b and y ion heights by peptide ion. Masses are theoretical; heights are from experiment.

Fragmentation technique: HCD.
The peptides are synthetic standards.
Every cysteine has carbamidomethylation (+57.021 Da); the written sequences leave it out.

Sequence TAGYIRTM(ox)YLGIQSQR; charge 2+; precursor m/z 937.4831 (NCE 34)
173.092 : 22 = b2
175.119 : 100 = y1
230.114 : 53 = b3
393.177 : 27 = b4
506.261 : 21 = b5
518.268 : 22 = y4
631.352 : 20 = y5
662.362 : 29 = b6
688.374 : 33 = y6
801.458 : 28 = y7
964.521 : 31 = y8
1111.556 : 25 = y9
1243.614 : 21 = b11

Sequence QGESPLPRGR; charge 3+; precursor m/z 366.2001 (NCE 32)
175.119 : 12 = y1
186.087 : 1 = b2
194.624 : 1 = y3++
232.140 : 6 = y2
243.151 : 30 = y4++
299.693 : 19 = y5++
315.130 : 1 = b3
348.219 : 100 = y6++
388.242 : 1 = y3
391.735 : 77 = y7++
433.230 : 1 = b8++
456.257 : 14 = y8++
461.741 : 4 = b9++
484.767 : 25 = y9++
485.294 : 19 = y4
598.378 : 3 = y5
695.431 : 2 = y6
782.463 : 1 = y7

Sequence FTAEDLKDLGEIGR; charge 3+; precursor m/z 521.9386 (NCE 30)
175.119 : 3 = y1
232.140 : 4 = y2
249.123 : 16 = b2
345.224 : 8 = y3
444.251 : 11 = y8++
500.793 : 13 = y9++
531.289 : 16 = y5
558.306 : 15 = y10++
622.828 : 18 = y11++
644.373 : 8 = y6
658.346 : 100 = y12++
708.870 : 50 = y13++
759.400 : 23 = y7
887.495 : 9 = y8

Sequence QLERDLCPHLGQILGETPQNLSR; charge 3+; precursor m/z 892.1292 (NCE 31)
175.119 : 13 = y1
262.151 : 5 = y2
458.221 : 5 = b7++
575.277 : 93 = b9++
631.819 : 39 = b10++
642.321 : 12 = b5
660.330 : 36 = b11++
714.389 : 29 = y6
724.359 : 100 = b12++
755.405 : 11 = b6
780.901 : 58 = b13++
815.437 : 28 = y7
831.950 : 6 = y15++
837.443 : 32 = b14++
865.954 : 8 = b15++
880.476 : 31 = y16++
915.435 : 54 = b7
930.475 : 12 = b16++
944.480 : 11 = y8
980.999 : 12 = b17++
1001.501 : 81 = y9
1012.488 : 7 = b8
1114.585 : 74 = y10
1149.547 : 12 = b9
1227.669 : 27 = y11
1355.728 : 11 = y12
1412.749 : 52 = y13
1525.833 : 16 = y14